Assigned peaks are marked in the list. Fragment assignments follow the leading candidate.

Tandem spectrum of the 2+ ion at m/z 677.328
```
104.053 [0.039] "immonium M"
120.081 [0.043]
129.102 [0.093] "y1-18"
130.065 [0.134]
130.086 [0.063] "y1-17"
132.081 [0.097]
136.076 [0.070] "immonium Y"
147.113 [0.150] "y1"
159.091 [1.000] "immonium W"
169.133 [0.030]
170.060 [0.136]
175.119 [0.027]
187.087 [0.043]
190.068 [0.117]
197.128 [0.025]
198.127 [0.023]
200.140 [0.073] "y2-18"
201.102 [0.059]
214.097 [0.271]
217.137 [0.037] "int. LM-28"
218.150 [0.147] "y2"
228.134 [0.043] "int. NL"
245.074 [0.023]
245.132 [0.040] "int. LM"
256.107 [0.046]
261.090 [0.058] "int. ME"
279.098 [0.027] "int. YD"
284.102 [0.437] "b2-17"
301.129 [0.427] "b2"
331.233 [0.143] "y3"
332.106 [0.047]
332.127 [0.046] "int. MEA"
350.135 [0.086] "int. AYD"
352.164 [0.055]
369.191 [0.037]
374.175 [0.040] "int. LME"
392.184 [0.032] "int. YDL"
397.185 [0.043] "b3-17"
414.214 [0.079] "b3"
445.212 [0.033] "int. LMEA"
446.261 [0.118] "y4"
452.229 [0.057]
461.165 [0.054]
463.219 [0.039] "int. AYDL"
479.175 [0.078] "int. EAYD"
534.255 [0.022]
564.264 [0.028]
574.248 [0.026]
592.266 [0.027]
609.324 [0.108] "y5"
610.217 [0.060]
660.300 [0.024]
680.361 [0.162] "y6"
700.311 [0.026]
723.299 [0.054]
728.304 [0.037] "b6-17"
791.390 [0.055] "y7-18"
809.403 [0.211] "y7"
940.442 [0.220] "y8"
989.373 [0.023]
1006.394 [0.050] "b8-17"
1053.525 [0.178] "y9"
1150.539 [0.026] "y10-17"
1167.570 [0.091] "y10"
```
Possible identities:
1. WNLMEAYDLAK, 0.99
Modifications: none
Formula: C62H92N14O18S
Calculated mass: 1352.6435 Da
Matched intensity: 74%
Bonds covered: 10 of 10
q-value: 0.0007

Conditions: Sample conditions: organism: Blastocrithidia nonstop; strain: p57; material: cells; extract: tryptic peptides (FASP). For digestion, trypsin was used. Instrument and fragmentation method: LTQ Orbitrap Elite, HCD.